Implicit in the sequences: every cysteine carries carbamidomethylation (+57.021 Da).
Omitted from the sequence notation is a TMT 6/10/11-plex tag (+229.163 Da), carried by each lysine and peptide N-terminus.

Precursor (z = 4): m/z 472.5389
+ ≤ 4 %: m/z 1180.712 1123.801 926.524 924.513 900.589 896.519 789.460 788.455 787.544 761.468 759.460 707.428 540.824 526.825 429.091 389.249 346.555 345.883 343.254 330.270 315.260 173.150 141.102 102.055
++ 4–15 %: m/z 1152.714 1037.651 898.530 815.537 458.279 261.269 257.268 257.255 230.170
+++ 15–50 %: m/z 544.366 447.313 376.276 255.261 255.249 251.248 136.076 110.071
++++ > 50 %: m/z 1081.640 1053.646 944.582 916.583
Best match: LDKEHVYPAK
Estimated probability: 99%
Other candidates: -
Molecular formula: C79[13C]12H146N17[15N]3O22
Calculated monoisotopic mass: 1886.1234 Da
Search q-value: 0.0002
Precursor neutral mass: 1886.126 Da
Stretches of unproven order: none
Interpreted peaks:
376.276	y1 +K
447.313	y2 +A
544.366	y3 +P
707.428	y4 +Y
343.254	b1 +L
458.279	b2 +D
815.537	b3 +K
944.582	b4 +E
1081.640	b5 +H
1180.712	b6 +V
926.524	y6-NH3
315.260	a1
787.544	a3
916.583	a4
1053.646	a5
1152.714	a6
102.055	imm(E)
110.071	imm(H)
136.076	imm(Y)
230.170	intact tag

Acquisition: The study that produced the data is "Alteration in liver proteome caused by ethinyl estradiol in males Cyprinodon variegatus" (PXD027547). The sample material stems from Cyprinodon variegatus. The sample: run type: fraction series; material: liver; sex: male; TMT mix: 5 ethinyl estradiol 100 ng/L pools and 5 solvent control (DMSO) pools; time: 7 days exposure. The digestion used trypsin. Run on LTQ Orbitrap Elite.